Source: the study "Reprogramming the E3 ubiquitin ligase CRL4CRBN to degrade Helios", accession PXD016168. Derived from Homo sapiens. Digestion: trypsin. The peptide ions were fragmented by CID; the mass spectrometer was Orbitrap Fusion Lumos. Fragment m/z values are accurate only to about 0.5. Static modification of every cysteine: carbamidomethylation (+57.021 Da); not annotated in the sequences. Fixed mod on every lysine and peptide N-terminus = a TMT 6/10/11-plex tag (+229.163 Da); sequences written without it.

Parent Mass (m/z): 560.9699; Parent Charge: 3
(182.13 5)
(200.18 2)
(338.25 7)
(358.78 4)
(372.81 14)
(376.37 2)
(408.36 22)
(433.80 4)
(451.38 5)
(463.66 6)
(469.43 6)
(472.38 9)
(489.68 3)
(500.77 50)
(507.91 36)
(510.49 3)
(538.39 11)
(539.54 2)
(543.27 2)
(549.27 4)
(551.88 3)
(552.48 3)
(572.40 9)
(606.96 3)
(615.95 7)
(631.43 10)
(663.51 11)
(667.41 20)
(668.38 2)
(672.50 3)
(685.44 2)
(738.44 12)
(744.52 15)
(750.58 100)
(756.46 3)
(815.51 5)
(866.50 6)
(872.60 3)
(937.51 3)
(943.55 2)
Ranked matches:
1. GLCAIAQAESLRY [99%]
Formula: C70[13C]4H122N19[15N]O22S
Calculated monoisotopic mass: 1679.8868 Da
Error: +0.6 ppm
Matched intensity: 79%
Cleavages seen: 9 of 12
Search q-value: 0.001
Organism: Homo sapiens
Observed mass: 1679.888 Da
Specificity: one end was not made by the enzyme
Order taken from the database: G1-A4
Assignments: y1 = 182.13, y2 = 338.25, y3 = 451.38, y4 = 538.39, y5 = 667.41, y6 = 738.44, y7 = 866.50, y7(2+) = 433.80, y8 = 937.51, y8(2+) = 469.43, b4 = 631.43, b5 = 744.52, b5(2+) = 372.81, b6 = 815.51, b6(2+) = 408.36, b7 = 943.55, b7(2+) = 472.38, b8(2+) = 507.91, b9(2+) = 572.40, b10(2+) = 615.95, b11(2+) = 672.50, b12(2+) = 750.58, y10-18(2+) = 552.48, b10-18(2+) = 606.96, b11-18(2+) = 663.51, y4 isotope = 539.54, y5 isotope = 668.38